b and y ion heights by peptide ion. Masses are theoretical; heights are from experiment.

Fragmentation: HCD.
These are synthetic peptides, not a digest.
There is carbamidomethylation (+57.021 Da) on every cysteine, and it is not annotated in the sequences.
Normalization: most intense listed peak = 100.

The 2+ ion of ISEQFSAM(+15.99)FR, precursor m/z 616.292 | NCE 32
175.119:40.2 [y_1]
201.123:48.3 [b_2]
314.150:8.9 [y_5++]
322.187:20.9 [y_2]
330.166:9.3 [b_3]
387.684:2.3 [y_6++]
451.713:8.4 [y_7++]
458.225:17.8 [b_4]
469.223:19.1 [y_3]
516.234:6.2 [y_8++]
540.260:36.5 [y_4]
559.750:0.4 [y_9++]
605.293:1.4 [b_5]
627.292:100.0 [y_5]
763.362:7.8 [b_7]
774.360:81.8 [y_6]
902.419:38.5 [y_7]
1031.462:22.0 [y_8]
1118.494:41.3 [y_9]

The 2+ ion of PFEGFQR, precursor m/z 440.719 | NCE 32
175.119:22.3 [y_1]
245.128:34.7 [b_2]
303.178:3.0 [y_2]
374.171:7.2 [b_3]
392.193:1.4 [y_6++]
450.246:3.0 [y_3]
507.267:51.9 [y_4]
578.261:0.5 [b_5]
636.310:100.0 [y_5]
706.320:0.9 [b_6]
783.378:96.3 [y_6]

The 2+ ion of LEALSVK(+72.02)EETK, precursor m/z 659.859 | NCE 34
147.113:6.0 [y_1]
243.134:97.6 [b_2]
248.160:10.0 [y_2]
314.171:61.3 [b_3]
353.685:0.8 [y_5++]
377.203:10.1 [y_3]
427.255:1.4 [b_4]
446.735:1.5 [y_7++]
503.277:1.2 [y_8++]
506.246:20.4 [y_4]
514.287:0.9 [b_5]
706.362:42.0 [y_5]
805.430:27.4 [y_6]
892.462:100.0 [y_7]
1005.546:32.3 [y_8]
1076.583:70.1 [y_9]
1205.626:10.7 [y_10]

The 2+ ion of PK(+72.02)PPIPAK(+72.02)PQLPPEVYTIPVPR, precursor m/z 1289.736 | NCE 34
175.119:7.8 [y_1]
272.172:7.7 [y_2]
298.176:62.5 [b_2]
395.229:9.9 [b_3]
468.293:28.7 [y_4]
492.282:6.8 [b_4]
581.377:3.9 [y_5]
605.366:19.7 [b_5]
634.356:4.5 [y_11++]
682.425:4.3 [y_6]
803.454:2.8 [y_14++]
845.488:6.5 [y_7]
944.556:8.7 [y_8]
973.572:10.6 [b_8]
987.557:6.9 [y_17++]
1141.151:88.0 [y_20++]
1170.652:7.2 [y_10]
1267.704:84.8 [y_11]
1380.789:5.0 [y_12]
1508.847:5.9 [y_13]
1605.900:100.0 [y_14]
1806.016:6.5 [y_15]
1974.106:45.8 [y_17]

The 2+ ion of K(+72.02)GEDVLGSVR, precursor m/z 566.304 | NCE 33
175.119:28.1 [y_1]
258.145:28.4 [b_2]
274.187:4.9 [y_2]
361.219:6.5 [y_3]
387.187:26.0 [b_3]
418.241:48.2 [y_4]
466.246:0.5 [y_9++]
502.214:24.8 [b_4]
531.325:59.2 [y_5]
601.283:4.9 [b_5]
630.393:35.3 [y_6]
714.367:1.6 [b_6]
745.420:48.8 [y_7]
858.420:0.7 [b_8]
874.463:47.5 [y_8]
931.484:100.0 [y_9]

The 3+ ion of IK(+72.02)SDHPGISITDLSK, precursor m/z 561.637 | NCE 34
147.113:49.3 [y_1]
201.123:24.5 [b_3++]
234.145:69.3 [y_2]
314.207:33.5 [b_2]
327.166:7.1 [b_5++]
347.229:41.0 [y_3]
375.693:2.1 [b_6++]
401.239:5.1 [b_3]
404.203:21.7 [b_7++]
460.745:5.1 [b_8++]
462.256:13.7 [y_4]
504.261:11.8 [b_9++]
515.793:34.8 [y_10++]
516.266:7.8 [b_4]
563.304:41.8 [y_5]
584.322:9.0 [y_11++]
641.836:2.8 [y_12++]
653.325:50.9 [b_5]
668.841:8.3 [b_12++]
676.388:10.7 [y_6]
685.352:40.4 [y_13++]
763.420:64.0 [y_7]
785.410:78.9 [y_14++]
807.400:19.4 [b_7]
876.504:20.1 [y_8]
920.484:6.8 [b_8]
933.525:48.5 [y_9]
1007.516:13.2 [b_9]
1030.578:100.0 [y_10]
1167.637:2.4 [y_11]
1336.674:19.8 [b_12]

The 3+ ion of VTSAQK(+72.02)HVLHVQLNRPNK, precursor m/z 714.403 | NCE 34
131.081:5.2 [y_2++]
147.113:5.2 [y_1]
201.123:28.7 [b_2]
358.208:6.7 [y_3]
484.785:11.2 [y_8++]
487.251:6.7 [b_5]
553.315:22.1 [y_9++]
587.322:10.0 [b_10++]
609.857:13.9 [y_10++]
628.353:14.4 [y_5]
659.391:14.3 [y_11++]
727.921:39.4 [y_12++]
741.437:20.6 [y_6]
757.428:6.3 [b_13++]
824.426:10.1 [b_7]
827.979:40.1 [y_13++]
869.495:50.2 [y_7]
892.008:19.3 [y_14++]
892.500:24.9 [b_15++]
923.495:4.8 [b_8]
927.526:33.8 [y_15++]
968.564:39.3 [y_8]
971.042:100.0 [y_16++]
1021.566:30.4 [y_17++]
1036.579:8.4 [b_9]
1105.623:35.1 [y_9]
1218.707:29.3 [y_10]
1317.775:11.0 [y_11]
1454.834:3.9 [y_12]

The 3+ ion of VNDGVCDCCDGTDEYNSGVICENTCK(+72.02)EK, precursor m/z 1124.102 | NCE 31
147.113:19.3 [y_1]
214.119:15.3 [b_2]
276.155:14.9 [y_2]
329.146:11.4 [b_3]
386.167:33.1 [b_4]
476.271:21.3 [y_3]
485.235:24.1 [b_5]
627.279:0.2 [y_9++]
636.302:0.2 [y_4]
705.324:0.2 [y_11++]
805.861:6.2 [y_13++]
1009.427:0.5 [y_16++]
1145.976:0.9 [y_19++]
1195.381:0.7 [b_10]
1225.991:100.0 [y_20++]
1252.403:1.8 [b_11]
1610.715:13.3 [y_13]
1760.583:0.5 [b_15]

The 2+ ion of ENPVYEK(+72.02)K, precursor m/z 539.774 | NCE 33
147.113:8.7 [y_1]
244.093:24.3 [b_2]
320.171:0.5 [y_4++]
341.146:2.7 [b_3]
347.229:47.5 [y_2]
369.705:0.5 [y_5++]
418.232:57.7 [y_6++]
440.214:1.0 [b_4]
475.253:0.7 [y_7++]
476.271:20.3 [y_3]
639.335:100.0 [y_4]
738.403:31.1 [y_5]
835.456:75.6 [y_6]
949.499:0.6 [y_7]

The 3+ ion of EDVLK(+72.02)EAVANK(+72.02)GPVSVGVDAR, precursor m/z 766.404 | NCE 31
175.119:10.5 [y_1]
245.077:27.1 [b_2]
246.156:78.2 [y_2]
308.674:0.8 [y_6++]
329.176:1.9 [b_5++]
344.145:31.1 [b_3]
352.190:1.5 [y_7++]
361.183:14.9 [y_3]
393.698:0.5 [b_6++]
450.251:17.4 [y_9++]
457.229:8.5 [b_4]
478.762:3.6 [y_10++]
517.273:59.8 [y_5]
578.820:4.2 [y_11++]
616.341:31.0 [y_6]
635.841:3.2 [y_12++]
657.345:16.3 [b_5]
671.348:3.6 [b_11++]
671.360:3.6 [y_13++]
699.859:0.2 [b_12++]
703.373:89.1 [y_7]
720.894:0.2 [y_14++]
756.412:0.6 [y_15++]
786.388:13.1 [b_6]
802.442:16.8 [y_8]
841.436:0.4 [b_15++]
857.425:14.6 [b_7]
890.970:0.9 [b_16++]
899.495:76.2 [y_9]
919.481:1.8 [b_17++]
956.516:100.0 [y_10]
1026.528:0.9 [b_19++]
1027.531:5.2 [b_9]
1084.582:0.9 [y_20++]
1141.573:2.6 [b_10]
1156.632:8.6 [y_11]
1270.675:5.4 [y_12]
1341.690:5.9 [b_11]
1341.712:5.9 [y_13]
1398.711:2.1 [b_12]
1440.781:0.9 [y_14]
1495.764:0.4 [b_13]